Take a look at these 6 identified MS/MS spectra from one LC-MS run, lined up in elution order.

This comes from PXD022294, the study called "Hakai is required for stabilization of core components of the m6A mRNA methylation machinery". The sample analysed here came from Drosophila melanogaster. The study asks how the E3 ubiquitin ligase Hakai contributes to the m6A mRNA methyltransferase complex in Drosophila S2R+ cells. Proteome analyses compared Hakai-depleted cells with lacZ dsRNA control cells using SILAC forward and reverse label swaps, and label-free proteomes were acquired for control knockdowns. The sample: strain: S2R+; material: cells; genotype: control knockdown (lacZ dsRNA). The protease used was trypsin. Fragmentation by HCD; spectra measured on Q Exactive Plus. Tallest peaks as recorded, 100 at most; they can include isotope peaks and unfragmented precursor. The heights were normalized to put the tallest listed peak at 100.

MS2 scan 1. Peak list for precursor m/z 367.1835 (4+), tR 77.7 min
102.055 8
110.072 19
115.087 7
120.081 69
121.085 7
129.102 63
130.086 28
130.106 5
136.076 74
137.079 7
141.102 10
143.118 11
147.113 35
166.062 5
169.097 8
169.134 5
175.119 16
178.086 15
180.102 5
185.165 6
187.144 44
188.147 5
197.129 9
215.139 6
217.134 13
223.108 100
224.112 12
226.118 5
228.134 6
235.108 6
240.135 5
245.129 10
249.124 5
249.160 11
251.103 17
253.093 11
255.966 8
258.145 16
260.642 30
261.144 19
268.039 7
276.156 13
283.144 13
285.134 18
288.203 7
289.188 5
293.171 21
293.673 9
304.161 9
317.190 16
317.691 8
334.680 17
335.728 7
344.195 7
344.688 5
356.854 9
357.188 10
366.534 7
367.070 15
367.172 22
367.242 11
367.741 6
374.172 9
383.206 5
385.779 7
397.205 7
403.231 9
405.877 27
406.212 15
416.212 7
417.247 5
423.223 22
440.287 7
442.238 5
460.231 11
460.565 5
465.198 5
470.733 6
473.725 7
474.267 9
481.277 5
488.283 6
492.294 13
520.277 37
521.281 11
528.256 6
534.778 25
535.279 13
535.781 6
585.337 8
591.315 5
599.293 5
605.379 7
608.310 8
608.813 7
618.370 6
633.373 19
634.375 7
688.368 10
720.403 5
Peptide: SYFHDKPAPFEK, probability 0.99
Assigned peaks:
102.055,imm(E)
110.072,imm(H)
120.081,imm(F)
121.085,imm(F) 13C
129.102,y1-H2O
130.086,y1-NH3
130.106,y1-H2O 13C
136.076,imm(Y)
137.079,imm(Y) 13C
141.102,int. PA-CO
147.113,y1
169.097,int. PA
217.134,int. PF-CO
223.108,a2
224.112,a2 13C
245.129,int. PF
251.103,b2
253.093,int. HD
258.145,y2-H2O
260.642,y4++
261.144,y4++ 13C
276.156,y2
285.134,int. FH
344.688,y6++
356.854,y9+++
357.188,y9+++ 13C
374.172,int. PFE
405.877,y10+++
406.212,y10+++ 13C
423.223,y3
460.231,y11+++
460.565,y11+++ 13C
473.725,b8++
520.277,y4
521.281,y4 13C
528.256,int. FHDK
534.778,y9++
535.279,y9++ 13C
535.781,y9++ 13C2
591.315,y5
608.310,y10++
608.813,y10++ 13C
688.368,y6

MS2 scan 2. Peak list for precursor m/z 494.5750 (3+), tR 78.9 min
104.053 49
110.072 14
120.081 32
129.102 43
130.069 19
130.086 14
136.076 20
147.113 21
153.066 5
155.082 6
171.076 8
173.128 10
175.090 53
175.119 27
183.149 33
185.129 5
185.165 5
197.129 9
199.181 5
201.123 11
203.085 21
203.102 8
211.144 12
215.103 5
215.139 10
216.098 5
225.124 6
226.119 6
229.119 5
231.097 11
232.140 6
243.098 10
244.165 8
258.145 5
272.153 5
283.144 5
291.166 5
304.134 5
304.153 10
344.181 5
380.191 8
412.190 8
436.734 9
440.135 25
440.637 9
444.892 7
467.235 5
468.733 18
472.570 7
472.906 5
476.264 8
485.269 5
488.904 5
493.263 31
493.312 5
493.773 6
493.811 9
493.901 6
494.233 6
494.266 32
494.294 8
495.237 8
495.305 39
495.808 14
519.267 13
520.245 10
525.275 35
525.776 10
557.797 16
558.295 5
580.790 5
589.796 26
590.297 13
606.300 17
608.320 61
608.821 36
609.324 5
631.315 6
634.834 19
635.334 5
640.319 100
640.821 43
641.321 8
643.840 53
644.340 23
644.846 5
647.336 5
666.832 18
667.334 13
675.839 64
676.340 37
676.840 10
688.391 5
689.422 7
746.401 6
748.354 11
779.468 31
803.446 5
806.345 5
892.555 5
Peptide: MATEILSEM[+15.9949]RER, probability 0.99
Assigned peaks:
104.053,imm(M)
175.090,a2
175.119,y1
203.085,b2
272.153,y4-CH4SO++
304.134,b3
304.153,y4++
344.181,int. TEI
380.191,y6-CH4SO++
412.190,y6++
436.734,y7-CH4SO++
468.733,y7++
488.904,parent-NH3+++
525.275,y8++
525.776,y8++ 13C
557.797,y9-CH4SO++
558.295,y9-CH4SO++ 13C
580.790,y9-H2O++
589.796,y9++
590.297,y9++ 13C
608.320,y10-CH4SO++
608.821,y10-CH4SO++ 13C
609.324,y10-CH4SO++ 13C2
631.315,y10-H2O++
640.319,y10++
640.821,y10++ 13C
641.321,y10++ 13C2
643.840,y11-CH4SO++
644.340,y11-CH4SO++ 13C
644.846,y11-CH4SO++ 13C2
666.832,y11-H2O++
667.334,y11-H2O++ 13C
675.839,y11++
676.340,y11++ 13C
676.840,y11++ 13C2
806.345,y6-NH3

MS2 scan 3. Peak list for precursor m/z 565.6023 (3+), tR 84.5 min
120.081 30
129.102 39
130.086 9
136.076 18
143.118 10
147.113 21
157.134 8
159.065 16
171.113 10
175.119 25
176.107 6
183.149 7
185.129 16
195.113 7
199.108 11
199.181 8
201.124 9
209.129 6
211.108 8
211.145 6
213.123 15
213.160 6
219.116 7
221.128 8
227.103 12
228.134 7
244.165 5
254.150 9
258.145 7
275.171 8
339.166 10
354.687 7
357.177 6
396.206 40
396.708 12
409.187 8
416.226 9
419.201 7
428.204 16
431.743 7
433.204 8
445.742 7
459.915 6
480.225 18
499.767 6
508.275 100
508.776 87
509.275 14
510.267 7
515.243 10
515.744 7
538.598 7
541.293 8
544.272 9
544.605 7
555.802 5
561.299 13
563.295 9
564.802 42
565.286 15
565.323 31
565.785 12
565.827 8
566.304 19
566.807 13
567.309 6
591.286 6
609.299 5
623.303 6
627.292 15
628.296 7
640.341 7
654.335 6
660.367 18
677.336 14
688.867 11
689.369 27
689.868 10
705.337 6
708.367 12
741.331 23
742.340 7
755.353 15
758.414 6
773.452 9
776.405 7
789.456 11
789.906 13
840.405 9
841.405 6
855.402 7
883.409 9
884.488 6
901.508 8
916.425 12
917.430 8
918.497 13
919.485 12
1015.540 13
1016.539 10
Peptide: HKEVDVM[+15.9949]VNFASM[+15.9949]R, probability 0.99
Assigned peaks:
120.081,imm(F)
175.119,y1
354.687,b6++
409.187,y3
416.226,y4-CH4SO
419.201,b7-H2O++
428.204,b7++
480.225,y4
544.272,parent-CH4SO+++
544.605,parent-CH4SO+++ 13C
563.295,y5-CH4SO
591.286,b5-H2O
609.299,b5
627.292,y5
628.296,y5 13C
677.336,y6-CH4SO
708.367,b6
741.331,y6
742.340,y6 13C
776.405,y7-CH4SO
840.405,y7
841.405,y7 13C
855.402,b7

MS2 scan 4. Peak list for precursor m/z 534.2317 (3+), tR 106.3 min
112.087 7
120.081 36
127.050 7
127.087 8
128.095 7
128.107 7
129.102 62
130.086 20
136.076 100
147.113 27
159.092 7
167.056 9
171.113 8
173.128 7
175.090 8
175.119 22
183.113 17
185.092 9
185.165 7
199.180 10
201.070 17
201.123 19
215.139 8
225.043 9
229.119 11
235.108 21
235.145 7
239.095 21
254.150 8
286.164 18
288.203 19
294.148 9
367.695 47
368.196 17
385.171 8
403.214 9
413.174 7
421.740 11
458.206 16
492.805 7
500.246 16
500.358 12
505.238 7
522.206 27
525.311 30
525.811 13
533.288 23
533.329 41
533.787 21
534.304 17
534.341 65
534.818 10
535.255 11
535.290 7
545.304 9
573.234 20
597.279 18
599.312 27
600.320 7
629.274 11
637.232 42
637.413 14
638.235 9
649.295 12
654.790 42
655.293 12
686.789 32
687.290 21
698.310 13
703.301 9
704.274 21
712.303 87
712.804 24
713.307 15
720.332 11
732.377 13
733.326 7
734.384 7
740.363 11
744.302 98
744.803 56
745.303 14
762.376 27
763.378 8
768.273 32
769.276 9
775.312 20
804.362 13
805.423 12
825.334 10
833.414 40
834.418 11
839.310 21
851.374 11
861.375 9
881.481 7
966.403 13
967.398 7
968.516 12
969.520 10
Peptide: LDDRVYAMDC[+125.0477]M[+15.9949]K, probability 0.99
Assigned peaks:
112.087,imm(R-NH3)
129.102,y1-H2O
130.086,y1-NH3
136.076,imm(Y)
147.113,y1
201.123,a2
229.119,b2
294.148,y2
458.206,y3-CH4SO
500.246,b4
522.206,y3
573.234,y4-CH4SO
597.279,y9-CH4SO++
599.312,b5
600.320,b5 13C
629.274,y9++
637.232,y4
638.235,y4 13C
654.790,y10-CH4SO++
655.293,y10-CH4SO++ 13C
686.789,y10++
687.290,y10++ 13C
704.274,y5-CH4SO
712.303,y11-CH4SO++
712.804,y11-CH4SO++ 13C
713.307,y11-CH4SO++ 13C2
734.384,a6
744.302,y11++
744.803,y11++ 13C
745.303,y11++ 13C2
762.376,b6
763.378,b6 13C
768.273,y5
769.276,y5 13C
775.312,y6-CH4SO
805.423,a7
833.414,b7
834.418,b7 13C
839.310,y6

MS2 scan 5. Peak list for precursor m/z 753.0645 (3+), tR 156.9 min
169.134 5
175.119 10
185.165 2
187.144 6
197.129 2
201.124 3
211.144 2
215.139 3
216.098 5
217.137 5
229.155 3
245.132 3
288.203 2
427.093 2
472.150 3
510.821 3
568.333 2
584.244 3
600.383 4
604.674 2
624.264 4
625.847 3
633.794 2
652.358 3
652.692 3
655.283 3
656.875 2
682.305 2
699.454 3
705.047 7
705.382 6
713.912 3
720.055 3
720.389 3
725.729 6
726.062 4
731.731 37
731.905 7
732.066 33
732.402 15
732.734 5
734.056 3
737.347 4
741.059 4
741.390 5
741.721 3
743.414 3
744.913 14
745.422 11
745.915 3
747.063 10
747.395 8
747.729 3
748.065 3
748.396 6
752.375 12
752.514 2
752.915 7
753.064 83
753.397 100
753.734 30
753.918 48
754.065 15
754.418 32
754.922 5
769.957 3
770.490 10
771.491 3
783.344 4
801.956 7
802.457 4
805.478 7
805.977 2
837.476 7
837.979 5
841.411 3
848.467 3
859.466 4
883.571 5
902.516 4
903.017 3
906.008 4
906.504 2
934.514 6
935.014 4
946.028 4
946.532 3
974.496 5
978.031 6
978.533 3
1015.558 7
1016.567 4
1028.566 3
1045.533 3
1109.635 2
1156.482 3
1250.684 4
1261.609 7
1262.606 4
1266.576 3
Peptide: GSGTSGHALLLM[+15.9949]RPEELGFLR, probability 0.99
Assigned peaks:
175.119,y1
288.203,y2
584.244,b7
655.283,b8
705.047,y19+++
705.382,y19+++ 13C
731.731,parent-CH4SO+++
732.066,parent-CH4SO+++ 13C
732.402,parent-CH4SO+++ 13C2
732.734,parent-CH4SO+++ 13C3
734.056,y20+++
747.063,parent-H2O+++
747.395,parent-H2O+++ 13C
747.729,parent-H2O+++ 13C2
748.065,parent-H2O+++ 13C3
753.064,parent+++
753.397,parent+++ 13C
753.734,parent+++ 13C2
754.065,parent+++ 13C3
769.957,y13-CH4SO++
801.956,y13++
802.457,y13++ 13C
805.478,y14-CH4SO++
805.977,y14-CH4SO++ 13C
837.476,y14++
837.979,y14++ 13C
902.516,y16-CH4SO++
903.017,y16-CH4SO++ 13C
906.008,y15++
906.504,y15++ 13C
934.514,y16++
935.014,y16++ 13C
946.028,y17-CH4SO++
946.532,y17-CH4SO++ 13C
978.031,y17++
978.533,y17++ 13C
1028.566,y18++

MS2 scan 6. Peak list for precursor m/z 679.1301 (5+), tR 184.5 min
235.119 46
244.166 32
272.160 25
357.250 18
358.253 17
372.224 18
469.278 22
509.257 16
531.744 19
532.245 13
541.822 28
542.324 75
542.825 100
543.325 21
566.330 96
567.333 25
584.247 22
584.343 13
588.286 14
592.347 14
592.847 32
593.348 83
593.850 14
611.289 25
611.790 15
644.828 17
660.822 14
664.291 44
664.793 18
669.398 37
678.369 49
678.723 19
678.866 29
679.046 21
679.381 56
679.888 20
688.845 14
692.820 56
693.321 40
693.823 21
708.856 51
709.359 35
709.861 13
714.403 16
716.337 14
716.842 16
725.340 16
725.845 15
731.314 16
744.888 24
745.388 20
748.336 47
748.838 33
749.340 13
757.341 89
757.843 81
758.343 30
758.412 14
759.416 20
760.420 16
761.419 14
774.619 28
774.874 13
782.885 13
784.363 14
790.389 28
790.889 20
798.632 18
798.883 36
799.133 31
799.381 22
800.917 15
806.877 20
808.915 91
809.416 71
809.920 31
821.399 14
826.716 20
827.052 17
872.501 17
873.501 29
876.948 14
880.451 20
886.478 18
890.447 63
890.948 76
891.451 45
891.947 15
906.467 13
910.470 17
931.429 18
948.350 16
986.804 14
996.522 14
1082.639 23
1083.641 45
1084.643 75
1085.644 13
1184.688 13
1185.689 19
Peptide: SIPHFSDFPPHLIQYVEYGM[+15.9949]HGQEPPPQK, probability 0.99
Assigned peaks:
372.224,y3
469.278,y4
509.257,y9++
566.330,y5
567.333,y5 13C
584.247,int. PHFSD
611.289,y11++
611.790,y11++ 13C
660.822,y12-CH4SO++
692.820,y12++
693.321,y12++ 13C
693.823,y12++ 13C2
725.340,y13-CH4SO++
725.845,y13-CH4SO++ 13C
731.314,int. PHFSDF
744.888,b13++
745.388,b13++ 13C
748.336,y13-H2O++
748.838,y13-H2O++ 13C
749.340,y13-H2O++ 13C2
757.341,y13++
757.843,y13++ 13C
758.343,y13++ 13C2
774.874,y14-CH4SO++
784.363,b7
806.877,y14++
808.915,b14++
809.416,b14++ 13C
809.920,b14++ 13C2
880.451,y8
890.447,b15++
890.948,b15++ 13C
891.451,b15++ 13C2
891.947,b15++ 13C3
931.429,b8